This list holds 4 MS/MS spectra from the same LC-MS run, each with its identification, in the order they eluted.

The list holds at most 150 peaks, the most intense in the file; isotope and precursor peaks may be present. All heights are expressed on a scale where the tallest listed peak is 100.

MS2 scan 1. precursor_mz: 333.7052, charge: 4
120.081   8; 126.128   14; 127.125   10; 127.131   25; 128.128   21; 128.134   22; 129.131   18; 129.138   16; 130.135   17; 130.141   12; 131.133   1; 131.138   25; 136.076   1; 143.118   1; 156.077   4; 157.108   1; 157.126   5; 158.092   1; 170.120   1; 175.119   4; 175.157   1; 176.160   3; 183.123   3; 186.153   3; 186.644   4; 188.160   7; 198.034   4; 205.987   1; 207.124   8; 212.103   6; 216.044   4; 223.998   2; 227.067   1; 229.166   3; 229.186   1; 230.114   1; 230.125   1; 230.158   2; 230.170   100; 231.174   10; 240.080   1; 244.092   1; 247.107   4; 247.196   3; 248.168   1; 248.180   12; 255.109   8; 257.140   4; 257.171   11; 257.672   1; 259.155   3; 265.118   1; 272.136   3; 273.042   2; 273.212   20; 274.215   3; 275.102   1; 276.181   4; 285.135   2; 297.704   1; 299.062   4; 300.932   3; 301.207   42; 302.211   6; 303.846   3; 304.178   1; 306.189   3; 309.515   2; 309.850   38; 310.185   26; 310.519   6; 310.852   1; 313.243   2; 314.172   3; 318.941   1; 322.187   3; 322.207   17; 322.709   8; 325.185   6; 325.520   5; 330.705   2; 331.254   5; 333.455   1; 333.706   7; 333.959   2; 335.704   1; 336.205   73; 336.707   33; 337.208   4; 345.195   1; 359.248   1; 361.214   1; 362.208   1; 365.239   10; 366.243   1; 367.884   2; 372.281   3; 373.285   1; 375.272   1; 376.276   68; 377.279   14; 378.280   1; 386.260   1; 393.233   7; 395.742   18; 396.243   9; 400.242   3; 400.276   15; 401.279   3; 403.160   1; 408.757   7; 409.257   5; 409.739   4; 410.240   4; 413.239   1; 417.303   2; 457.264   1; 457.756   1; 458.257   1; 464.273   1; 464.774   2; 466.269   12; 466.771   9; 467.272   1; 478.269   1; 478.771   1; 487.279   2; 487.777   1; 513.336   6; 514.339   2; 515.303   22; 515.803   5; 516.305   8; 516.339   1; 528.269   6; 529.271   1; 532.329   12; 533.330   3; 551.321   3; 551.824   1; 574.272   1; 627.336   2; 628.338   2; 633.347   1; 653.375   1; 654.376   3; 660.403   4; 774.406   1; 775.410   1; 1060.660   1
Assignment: [TMT6plex]-AVDRFHK[TMT6plex] picked at isotope +1
Assignment confidence: 0.99
Other candidates: n/a
Mods: a TMT 6/10/11-plex tag on the N-terminus and a TMT 6/10/11-plex tag on K7; Molecular formula: C55[13C]8H101N15[15N]2O14; Calculated monoisotopic mass: 1329.7923 Da; Species: Homo sapiens
Explained peaks: whole tag at 230.170, b4++ at 336.205, y1 at 376.276, b1 at 301.207, b4++ iso1 at 336.707, reporter ion at 131.138, reporter ion at 127.131, b3 at 515.303, reporter ion at 128.134, reporter ion at 128.128, a1 at 273.212, reporter ion at 129.131, reporter ion at 130.135, reporter ion at 129.138, b2 at 400.276, y1 iso1 at 377.279, reporter ion at 126.128, y5++ at 466.269, reporter ion at 130.141, y2++ at 257.171, reporter ion at 127.125, whole tag iso1 at 231.174, y5++ iso1 at 466.771, immonium F at 120.081, b3 iso1 at 516.305, parent++++ iso1 at 333.706, y4++ at 408.757, y2 at 513.336, b1 iso1 at 302.211, y4++ iso1 at 409.257, b4++ iso2 at 337.208, RF-CO internal at 276.181, y3 at 660.403, b5++ at 409.739, FH-CO internal at 257.140, b5++ iso1 at 410.240, b4-NH3 at 654.376, y4-NH3++ at 400.242, DR internal at 272.136, a2 at 372.281, b2 iso1 at 401.279, a1 iso1 at 274.215, y2 iso1 at 514.339, parent++++ iso2 at 333.959, y3++ at 330.705, FH internal at 285.135, y1 iso2 at 378.280, parent++++ at 333.455, y5-NH3++ at 457.756, y5-NH3++ iso1 at 458.257, RF internal at 304.178, y2++ iso1 at 257.672, b6++ iso1 at 478.771, a2 iso1 at 373.285, y1-NH3 at 359.248, reporter ion at 131.133, b6++ at 478.269, y5++ iso2 at 467.272, y5-H2O++ at 457.264

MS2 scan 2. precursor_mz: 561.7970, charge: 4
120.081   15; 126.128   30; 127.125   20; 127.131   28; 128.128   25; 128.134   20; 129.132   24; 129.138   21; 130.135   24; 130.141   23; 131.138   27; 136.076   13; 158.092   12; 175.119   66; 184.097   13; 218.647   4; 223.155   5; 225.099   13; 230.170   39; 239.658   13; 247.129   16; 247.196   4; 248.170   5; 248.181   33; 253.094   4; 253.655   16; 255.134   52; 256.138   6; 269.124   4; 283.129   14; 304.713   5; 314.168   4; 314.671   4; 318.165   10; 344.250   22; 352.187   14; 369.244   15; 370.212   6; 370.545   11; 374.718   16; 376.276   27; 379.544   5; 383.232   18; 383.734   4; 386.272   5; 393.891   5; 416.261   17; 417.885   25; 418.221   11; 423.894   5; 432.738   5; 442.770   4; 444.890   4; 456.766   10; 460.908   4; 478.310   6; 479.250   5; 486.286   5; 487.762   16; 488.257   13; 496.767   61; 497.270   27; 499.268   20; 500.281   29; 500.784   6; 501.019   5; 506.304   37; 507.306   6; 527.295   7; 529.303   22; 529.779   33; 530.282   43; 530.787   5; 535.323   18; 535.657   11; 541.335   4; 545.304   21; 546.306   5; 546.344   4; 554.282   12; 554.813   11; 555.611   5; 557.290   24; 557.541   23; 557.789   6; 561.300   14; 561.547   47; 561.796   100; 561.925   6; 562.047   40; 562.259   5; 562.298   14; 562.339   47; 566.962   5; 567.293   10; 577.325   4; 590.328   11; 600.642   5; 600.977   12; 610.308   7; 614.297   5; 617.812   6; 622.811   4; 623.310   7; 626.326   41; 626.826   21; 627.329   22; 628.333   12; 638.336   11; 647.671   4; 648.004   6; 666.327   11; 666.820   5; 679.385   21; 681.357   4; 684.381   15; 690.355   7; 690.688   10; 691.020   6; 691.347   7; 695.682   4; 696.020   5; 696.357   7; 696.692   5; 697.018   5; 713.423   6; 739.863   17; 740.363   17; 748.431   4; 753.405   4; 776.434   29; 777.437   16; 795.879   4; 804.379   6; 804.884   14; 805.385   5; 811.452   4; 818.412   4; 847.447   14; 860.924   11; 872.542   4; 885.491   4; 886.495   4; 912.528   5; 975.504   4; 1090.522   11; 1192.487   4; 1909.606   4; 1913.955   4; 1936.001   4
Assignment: [TMT6plex]-RHLEFSHDQYRELQR picked at isotope +1
Assignment confidence: 0.99
Other candidates: n/a
Mods: a TMT 6/10/11-plex tag on the N-terminus; Molecular formula: C95[13C]4H152N31[15N]O28; Calculated monoisotopic mass: 2242.1558 Da; Species: Homo sapiens
Explained peaks: parent++++ iso1 at 561.796, y1 at 175.119, y7++ at 496.767, parent++++ at 561.547, b8++ at 626.326, parent++++ iso2 at 562.047, whole tag at 230.170, b2-NH3 at 506.304, reporter ion at 126.128, b6++ at 500.281, reporter ion at 127.131, reporter ion at 131.138, y7++ iso1 at 497.270, reporter ion at 128.128, b8+++ at 417.885, reporter ion at 129.132, reporter ion at 130.135, parent-NH3++++ at 557.290, reporter ion at 130.141, parent-NH3++++ iso1 at 557.541, b8++ iso2 at 627.329, reporter ion at 129.138, y4 at 545.304, b8++ iso1 at 626.826, reporter ion at 127.125, reporter ion at 128.134, b4++ at 383.232, y11++ iso1 at 740.363, y3 at 416.261, y11++ at 739.863, b2-NH3++ at 253.655, b4-NH3++ at 374.718, y7-H2O++ at 487.762, y5-NH3 at 684.381, immonium F at 120.081, YREL internal at 562.298, y12++ iso1 at 804.884, y6-NH3 at 847.447, y7-NH3++ at 488.257, immonium Y at 136.076, SH internal at 225.099, y1-NH3 at 158.092, y8++ at 554.282, y10++ at 666.327, y8-NH3 at 1090.522, y13++ at 860.924, b8+++ iso1 at 418.221, b5++ at 456.766, b11+++ iso1 at 567.293, y4-H2O at 527.295, b9++ at 690.355, y9++ iso1 at 623.310, y12++ at 804.379, parent-NH3++++ iso2 at 557.789, b13+++ iso1 at 648.004, b2-NH3 iso1 at 507.306, b8-NH3++ at 617.812, b6++ iso1 at 500.784, y12++ iso2 at 805.385, b1 at 386.272, y6++ at 432.738, y4 iso1 at 546.306, b5 at 912.528, y9-NH3++ at 614.297, b11+++ at 566.962, b7+++ at 379.544, y7-NH3 at 975.504, b4++ iso1 at 383.734, b4-NH3 at 748.431, b13+++ at 647.671, y9++ at 622.811, HD internal at 253.094

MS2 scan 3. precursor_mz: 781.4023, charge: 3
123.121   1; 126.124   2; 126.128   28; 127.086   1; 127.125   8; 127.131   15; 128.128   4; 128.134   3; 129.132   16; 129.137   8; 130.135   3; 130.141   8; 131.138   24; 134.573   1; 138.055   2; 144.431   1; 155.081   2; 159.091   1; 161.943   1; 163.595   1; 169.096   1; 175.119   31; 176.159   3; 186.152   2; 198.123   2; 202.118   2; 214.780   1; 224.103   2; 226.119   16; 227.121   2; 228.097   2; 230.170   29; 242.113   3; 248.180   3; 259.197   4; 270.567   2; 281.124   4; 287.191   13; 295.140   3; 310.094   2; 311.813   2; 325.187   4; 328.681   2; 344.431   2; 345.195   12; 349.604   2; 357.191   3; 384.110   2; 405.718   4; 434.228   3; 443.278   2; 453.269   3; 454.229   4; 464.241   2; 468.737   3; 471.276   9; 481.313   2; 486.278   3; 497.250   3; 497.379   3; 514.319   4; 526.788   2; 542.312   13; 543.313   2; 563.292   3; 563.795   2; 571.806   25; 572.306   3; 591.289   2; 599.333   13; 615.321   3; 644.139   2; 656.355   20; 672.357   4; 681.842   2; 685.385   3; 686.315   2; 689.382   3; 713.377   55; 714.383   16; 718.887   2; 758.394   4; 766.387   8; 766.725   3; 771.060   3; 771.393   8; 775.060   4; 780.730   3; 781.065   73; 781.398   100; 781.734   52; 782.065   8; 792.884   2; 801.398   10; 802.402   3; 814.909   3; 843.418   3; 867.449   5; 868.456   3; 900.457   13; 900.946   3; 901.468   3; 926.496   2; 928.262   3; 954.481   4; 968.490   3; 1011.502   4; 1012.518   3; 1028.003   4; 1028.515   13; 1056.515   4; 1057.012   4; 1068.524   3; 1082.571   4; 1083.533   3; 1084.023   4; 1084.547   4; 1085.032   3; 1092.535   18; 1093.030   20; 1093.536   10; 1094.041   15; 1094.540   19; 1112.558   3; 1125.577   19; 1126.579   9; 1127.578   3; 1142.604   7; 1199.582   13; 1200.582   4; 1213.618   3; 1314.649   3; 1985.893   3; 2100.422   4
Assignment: [TMT6plex]-GPSAGGGPGSGTSPQVEWTARR picked at isotope +1
Assignment confidence: 0.99
Other candidates: n/a
Mods: a TMT 6/10/11-plex tag on the N-terminus; Molecular formula: C96[13C]4H158N31[15N]O33; Calculated monoisotopic mass: 2340.1774 Da; Species: Homo sapiens
Explained peaks: parent+++ iso1 at 781.398, parent+++ at 781.065, b7 at 713.377, parent+++ iso2 at 781.734, y1 at 175.119, whole tag at 230.170, reporter ion at 126.128, y9++ at 571.806, reporter ion at 131.138, b6 at 656.355, y9-NH3 at 1125.577, PQ internal at 226.119, reporter ion at 129.132, b7 iso1 at 714.383, reporter ion at 127.131, b1 at 287.191, b13 at 1199.582, b5 at 599.333, b4 at 542.312, y5++ at 345.195, y6-NH3 at 801.398, y9-NH3 iso1 at 1126.579, b3 at 471.276, reporter ion at 127.125, reporter ion at 129.137, parent+++ iso3 at 782.065, y14++ at 766.387, reporter ion at 130.141, y9 at 1142.604, b9 at 867.449, y5-NH3 at 672.357, a1 at 259.197, PQVE internal at 454.229, b10 at 954.481, b11 at 1011.502, reporter ion at 128.128, PQV internal at 325.187, b13 iso1 at 1200.582, a4 at 514.319, parent-H2O+++ at 775.060, y21++ at 1028.003, y4-NH3 at 486.278, b12 at 1112.558, reporter ion at 128.134, y10++ at 615.321, y9-NH3++ at 563.292, y9-NH3 iso2 at 1127.578, b3-H2O at 453.269, y6-NH3 iso1 at 802.402, y9++ iso1 at 572.306, a7 at 685.385, b9 iso1 at 868.456, y15++ at 814.909, reporter ion at 130.135, PGS internal at 242.113, y5 at 689.382, y16++ at 843.418, b4 iso1 at 543.313, GP internal at 155.081, PQ-CO internal at 198.123, y9-NH3++ iso1 at 563.795, PQ internal iso1 at 227.121, a3 at 443.278, PGS-H2O internal at 224.103, reporter ion at 126.124, immonium W at 159.091, GP-CO internal at 127.086

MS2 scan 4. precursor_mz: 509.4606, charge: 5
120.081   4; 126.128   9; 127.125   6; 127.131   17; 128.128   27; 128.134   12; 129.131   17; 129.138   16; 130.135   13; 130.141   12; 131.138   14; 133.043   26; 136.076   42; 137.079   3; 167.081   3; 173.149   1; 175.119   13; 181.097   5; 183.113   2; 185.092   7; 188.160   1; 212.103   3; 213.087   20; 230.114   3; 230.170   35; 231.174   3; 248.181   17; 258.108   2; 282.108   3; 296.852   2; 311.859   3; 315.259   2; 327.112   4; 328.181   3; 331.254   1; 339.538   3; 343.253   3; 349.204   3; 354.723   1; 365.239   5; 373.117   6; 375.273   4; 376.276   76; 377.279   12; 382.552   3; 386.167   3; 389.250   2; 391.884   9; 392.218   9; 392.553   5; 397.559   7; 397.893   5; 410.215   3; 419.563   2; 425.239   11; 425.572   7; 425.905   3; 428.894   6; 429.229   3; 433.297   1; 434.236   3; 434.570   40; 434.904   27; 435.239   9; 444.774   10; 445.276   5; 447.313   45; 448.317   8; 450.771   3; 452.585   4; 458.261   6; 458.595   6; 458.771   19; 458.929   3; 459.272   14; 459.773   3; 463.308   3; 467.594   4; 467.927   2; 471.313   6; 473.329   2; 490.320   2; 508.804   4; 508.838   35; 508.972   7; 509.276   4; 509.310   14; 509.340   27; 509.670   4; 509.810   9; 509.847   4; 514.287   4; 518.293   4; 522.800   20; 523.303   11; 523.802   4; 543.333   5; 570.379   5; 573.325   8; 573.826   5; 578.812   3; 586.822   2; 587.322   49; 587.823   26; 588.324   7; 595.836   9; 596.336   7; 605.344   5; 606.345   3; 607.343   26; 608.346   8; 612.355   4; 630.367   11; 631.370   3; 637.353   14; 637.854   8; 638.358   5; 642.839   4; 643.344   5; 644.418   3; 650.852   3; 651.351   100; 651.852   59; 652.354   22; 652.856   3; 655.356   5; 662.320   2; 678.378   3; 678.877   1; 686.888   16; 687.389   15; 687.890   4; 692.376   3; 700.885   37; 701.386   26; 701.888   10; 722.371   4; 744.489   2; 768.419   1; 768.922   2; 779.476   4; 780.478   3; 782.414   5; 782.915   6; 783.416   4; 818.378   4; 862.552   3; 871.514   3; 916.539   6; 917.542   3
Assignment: [TMT6plex]-RFVFHQEQVYC[Carbamidomethyl]PDC[Carbamidomethyl]AK[TMT6plex] picked at isotope +1
Assignment confidence: 0.99
Other candidates: n/a
Mods: a TMT 6/10/11-plex tag on the N-terminus, carbamidomethylation on C11, carbamidomethylation on C14 and a TMT 6/10/11-plex tag on K16; Molecular formula: C108[13C]8H174N28[15N]2O30S2; Calculated monoisotopic mass: 2541.2663 Da
Explained peaks: b8++ at 651.351, y1 at 376.276, b8++ iso1 at 651.852, b7++ at 587.322, y2 at 447.313, immonium Y at 136.076, b8+++ at 434.570, b9++ at 700.885, whole tag at 230.170, b8+++ iso1 at 434.904, reporter ion at 128.128, b7++ iso1 at 587.823, y3 at 607.343, immonium C(cam) at 133.043, b9++ iso1 at 701.386, b8++ iso2 at 652.354, b6++ at 522.800, PD internal at 213.087, b5++ at 458.771, reporter ion at 129.131, reporter ion at 127.131, reporter ion at 129.138, b5++ iso1 at 459.272, reporter ion at 131.138, reporter ion at 130.135, reporter ion at 128.134, y1 iso1 at 377.279, reporter ion at 130.141, b6++ iso1 at 523.303, b9++ iso2 at 701.888, b7+++ at 391.884, reporter ion at 126.128, b7+++ iso1 at 392.218, b8+++ iso2 at 435.239, y3 iso1 at 608.346, y2 iso1 at 448.317, b7++ iso2 at 588.324, PD-CO internal at 185.092, reporter ion at 127.125, b10++ iso1 at 782.915, b5 at 916.539, C[Carbamidomethyl]PD internal at 373.117, b10++ at 782.414, b8-NH3++ iso1 at 643.344, b7+++ iso2 at 392.553, b8-NH3++ at 642.839, b9+++ at 467.594, y4 at 722.371, b10++ iso2 at 783.416, b6++ iso2 at 523.802, immonium F at 120.081, b6-NH3++ at 514.287, b4 at 779.476, b9-NH3++ at 692.376, b4 iso1 at 780.478, b8++ iso3 at 652.856, b7-NH3++ at 578.812, immonium Y iso1 at 137.079, QEQ internal at 386.167, b5 iso1 at 917.542, b5++ iso2 at 459.773, QE-CO internal at 230.114, y5++ at 410.215, whole tag iso1 at 231.174, QE internal at 258.108, b9+++ iso1 at 467.927

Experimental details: Taxon: Homo sapiens. Conditions of this sample: material: lung tissue; clinical group: never-smoker lung adenocarcinoma without EGFR or ALK alteration; extract: tryptic peptides, high-pH reversed-phase fraction, global proteome; fraction: 8. Proteins were cut into peptides with trypsin. Acquisition details: instrument Q Exactive, fragmentation HCD.